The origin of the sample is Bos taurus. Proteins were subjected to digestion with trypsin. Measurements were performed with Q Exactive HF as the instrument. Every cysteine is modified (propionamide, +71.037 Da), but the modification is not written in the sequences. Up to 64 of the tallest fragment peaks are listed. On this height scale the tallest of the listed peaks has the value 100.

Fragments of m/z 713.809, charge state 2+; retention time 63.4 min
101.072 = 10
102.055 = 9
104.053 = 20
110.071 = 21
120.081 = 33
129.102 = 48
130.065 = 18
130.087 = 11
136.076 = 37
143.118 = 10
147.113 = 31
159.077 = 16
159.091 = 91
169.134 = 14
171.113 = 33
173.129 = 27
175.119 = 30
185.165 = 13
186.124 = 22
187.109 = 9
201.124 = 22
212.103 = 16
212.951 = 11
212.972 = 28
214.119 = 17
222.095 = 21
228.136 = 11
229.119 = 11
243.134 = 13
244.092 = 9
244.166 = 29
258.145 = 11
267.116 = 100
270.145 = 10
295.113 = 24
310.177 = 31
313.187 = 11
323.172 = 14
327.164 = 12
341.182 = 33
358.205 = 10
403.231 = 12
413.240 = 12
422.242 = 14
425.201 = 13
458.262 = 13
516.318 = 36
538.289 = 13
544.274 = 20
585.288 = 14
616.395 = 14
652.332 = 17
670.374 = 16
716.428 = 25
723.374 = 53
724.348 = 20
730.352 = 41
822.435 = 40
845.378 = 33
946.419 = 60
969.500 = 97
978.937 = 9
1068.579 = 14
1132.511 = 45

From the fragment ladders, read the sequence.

The precursor sits at m/z 713.809 with charge 2+, so the neutral mass is 1425.603 Da.

Take water plus a proton (19.018) as the start and read the y series from the C-terminus:
y1 147.113: +128.095 = K
y2 244.166: +97.053 = P
y3 358.205: +114.039 = N
y(n) 544.274: +186.069 = a gap that fits W, or A + D, or E + G (order open)
y(n) 730.352: +186.078 = W
y(n) 845.378: +115.026 = D
y(n) 946.419: +101.041 = T
y(n) 1132.511: +186.092 = W
Subtracting the last y ion from MH+: 294.10 = a gap that fits F + M(+15.99), or M + Y (order open)

These steps get as far as (294.10 Da)WTDW(186.069 Da)NPK, leaving the gaps open.

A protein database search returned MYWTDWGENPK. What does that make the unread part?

The gap of 294.10 is MY, calculated 294.104.
The gap of 186.069 is GE, calculated 186.064.
Whole peptide: calculated 1425.602 Da, measured 1425.603.

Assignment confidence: almost certain
Identified fragments: 102.055 = E immonium, 104.053 = M immonium, 129.102 = y1-H2O+, 130.087 = y1-NH3+, 136.076 = Y immonium, 147.113 = y1+, 159.091 = W immonium, 244.166 = y2+, 267.116 = a2+, 295.113 = b2+, 341.182 = y3-NH3+, 358.205 = y3+, 544.274 = y5+, 730.352 = y6+, 845.378 = y7+, 946.419 = y8+, 1132.511 = y9+